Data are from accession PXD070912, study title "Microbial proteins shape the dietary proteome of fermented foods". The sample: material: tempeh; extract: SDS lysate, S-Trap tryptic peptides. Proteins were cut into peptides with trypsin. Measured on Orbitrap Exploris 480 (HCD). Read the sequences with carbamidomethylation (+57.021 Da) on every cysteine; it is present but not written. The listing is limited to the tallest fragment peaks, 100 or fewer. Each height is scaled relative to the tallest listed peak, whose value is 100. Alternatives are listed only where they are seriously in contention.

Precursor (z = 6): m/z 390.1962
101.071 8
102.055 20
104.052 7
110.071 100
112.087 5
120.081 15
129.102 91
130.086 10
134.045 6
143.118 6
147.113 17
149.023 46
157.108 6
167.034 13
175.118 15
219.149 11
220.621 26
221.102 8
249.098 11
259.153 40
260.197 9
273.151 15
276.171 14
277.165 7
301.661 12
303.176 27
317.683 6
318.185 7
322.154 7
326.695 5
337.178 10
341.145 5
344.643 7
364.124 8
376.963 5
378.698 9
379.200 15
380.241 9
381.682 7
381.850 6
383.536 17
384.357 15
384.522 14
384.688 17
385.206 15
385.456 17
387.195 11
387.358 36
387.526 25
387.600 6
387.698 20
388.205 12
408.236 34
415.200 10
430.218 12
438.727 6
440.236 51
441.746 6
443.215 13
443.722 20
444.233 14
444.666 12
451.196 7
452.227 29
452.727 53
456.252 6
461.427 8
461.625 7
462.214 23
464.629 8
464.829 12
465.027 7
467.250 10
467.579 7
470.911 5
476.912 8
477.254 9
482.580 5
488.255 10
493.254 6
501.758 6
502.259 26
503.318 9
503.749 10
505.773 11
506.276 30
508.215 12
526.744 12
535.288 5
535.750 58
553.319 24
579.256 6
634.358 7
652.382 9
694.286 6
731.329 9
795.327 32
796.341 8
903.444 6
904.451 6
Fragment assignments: 147.113 [y1 +K] | 260.197 [y2 +I] | 503.318 [y4 +DK] | 634.358 [y5 +M] | 317.683 [y5 2+] | 535.288 [y14 3+] | 129.102 [y1-H2O] | 130.086 [y1-NH3] | 249.098 [b2-NH3] | 364.124 [b3-NH3] | 444.666 [b8-NH3 2+] | 694.286 [b12-NH3 2+] | 101.071 [a1] | 387.195 [precursor-H2O 6+] | 387.358 [precursor-NH3 6+] | 102.055 [imm E] | 104.052 [imm M] | 110.071 [imm H] | 387.526 [precursor-NH3 6+ isotope]
Ranked matches:
#1 QHDQSHGDQNEKKGIMDKIK [90%]
PTMs: none
Calculated mass: 2335.1339 Da
Mass error: -0.1 ppm
Neutral mass: 2335.134 Da
Order taken from the database: Q1-H6, G7-I15, D17-K18
Looks chimeric with: RPPGHGATEVLHQR (4+, m/z 389.46): 175.118 [y1] | 303.176 [y2] | 408.236 [b4] | 440.236 [y3] | 553.319 [y4] | 903.444 [b9]